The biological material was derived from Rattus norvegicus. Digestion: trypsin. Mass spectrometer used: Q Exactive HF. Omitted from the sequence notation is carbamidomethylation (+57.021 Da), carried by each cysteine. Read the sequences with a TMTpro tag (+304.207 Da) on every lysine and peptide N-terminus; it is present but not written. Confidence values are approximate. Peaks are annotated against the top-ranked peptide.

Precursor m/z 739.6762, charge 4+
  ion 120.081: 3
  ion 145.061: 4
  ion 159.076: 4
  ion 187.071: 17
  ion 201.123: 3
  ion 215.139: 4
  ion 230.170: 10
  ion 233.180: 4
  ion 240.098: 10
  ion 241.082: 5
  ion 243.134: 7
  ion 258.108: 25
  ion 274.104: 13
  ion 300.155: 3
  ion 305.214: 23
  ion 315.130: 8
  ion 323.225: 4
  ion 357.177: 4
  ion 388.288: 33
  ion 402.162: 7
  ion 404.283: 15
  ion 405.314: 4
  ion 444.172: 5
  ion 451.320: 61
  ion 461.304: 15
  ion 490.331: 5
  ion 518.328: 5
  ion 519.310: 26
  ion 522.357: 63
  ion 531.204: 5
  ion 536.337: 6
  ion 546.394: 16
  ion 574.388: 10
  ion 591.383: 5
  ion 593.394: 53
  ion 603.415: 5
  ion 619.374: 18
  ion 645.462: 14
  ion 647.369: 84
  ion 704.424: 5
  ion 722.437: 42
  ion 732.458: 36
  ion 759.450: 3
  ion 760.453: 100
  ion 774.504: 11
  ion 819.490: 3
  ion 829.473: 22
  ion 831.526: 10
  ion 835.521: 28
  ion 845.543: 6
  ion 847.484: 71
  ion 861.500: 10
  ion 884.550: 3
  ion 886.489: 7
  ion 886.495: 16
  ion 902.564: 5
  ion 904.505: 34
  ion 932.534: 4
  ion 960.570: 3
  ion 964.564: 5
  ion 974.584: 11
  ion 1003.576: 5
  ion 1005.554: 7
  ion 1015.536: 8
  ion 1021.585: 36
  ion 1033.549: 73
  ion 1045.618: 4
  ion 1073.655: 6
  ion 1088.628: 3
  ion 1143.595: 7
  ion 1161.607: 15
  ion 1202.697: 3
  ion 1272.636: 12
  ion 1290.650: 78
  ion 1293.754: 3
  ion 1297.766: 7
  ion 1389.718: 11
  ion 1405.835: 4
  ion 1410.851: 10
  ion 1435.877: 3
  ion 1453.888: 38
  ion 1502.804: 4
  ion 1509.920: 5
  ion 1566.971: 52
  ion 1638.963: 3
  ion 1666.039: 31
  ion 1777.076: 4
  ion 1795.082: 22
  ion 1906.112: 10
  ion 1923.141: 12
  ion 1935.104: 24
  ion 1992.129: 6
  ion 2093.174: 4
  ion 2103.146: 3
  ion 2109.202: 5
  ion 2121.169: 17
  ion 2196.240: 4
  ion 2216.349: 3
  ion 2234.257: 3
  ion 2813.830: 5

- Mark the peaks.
  y1 +K 451.320; y2 +A 522.357; y3 +A 593.394; y4 +E 722.437; y5 +L 835.521; y6 +E 964.564; y7 +G 1021.585; y8 +K 1453.888; y9 +L 1566.971; y10 +V 1666.039; y11 +E 1795.082; y12 +Q 1923.141; y14 +GE 2109.202; y15 +S 2196.240; b1 +V 404.283; b2 +D 519.310; b3 +Q 647.369; b4 +L 760.453; b5 +S 847.484; b6 +G 904.505; b7 +E 1033.549; b8 +Q 1161.607; b9 +E 1290.650; b10 +V 1389.718; b11 +L 1502.804; b12 +K 1935.104; b13 +G 1992.129; b14 +E 2121.169; b15 +L 2234.257; y4-H2O 704.424; y7-H2O 1003.576; y8-H2O 1435.877; y11-H2O 1777.076; y12-NH3 1906.112; b5-H2O 829.473; b6-H2O 886.495; b7-H2O 1015.536; b8-H2O 1143.595; b9-H2O 1272.636; b14-H2O 2103.146; a3 619.374; a4 732.458; a5 819.490; a7 1005.554; a14 2093.174; internal SG 145.061; internal GE-CO 159.076; internal GE 187.071; internal LS 201.123; internal EL-CO 215.139; internal EQ-H2O 240.098; internal EL 243.134; internal EQ 258.108; internal SGE 274.104; internal GEL 300.155; internal GEQ 315.130; internal DQL 357.177; internal SGEQ 402.162; internal GEQE 444.172; internal KG 490.331; internal LK 546.394; internal LKG 603.415; internal VLK 645.462; internal EVLK 774.504; cleaved tag 305.214

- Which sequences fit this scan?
  VDQLSGEQEVLKGELEAAK, almost certain, 99%

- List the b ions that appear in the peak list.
  b1, b2, b3, b4, b5, b6, b7, b8, b9, b10, b11, b12, b13, b14 and b15.

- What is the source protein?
  C-Jun-amino-terminal kinase-interacting protein 3 (Mapk8ip3, E9PSK7), residues 443 to 461.

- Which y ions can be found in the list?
  y1, y2, y3, y4, y5, y6, y7, y8, y9, y10, y11, y12, y14 and y15.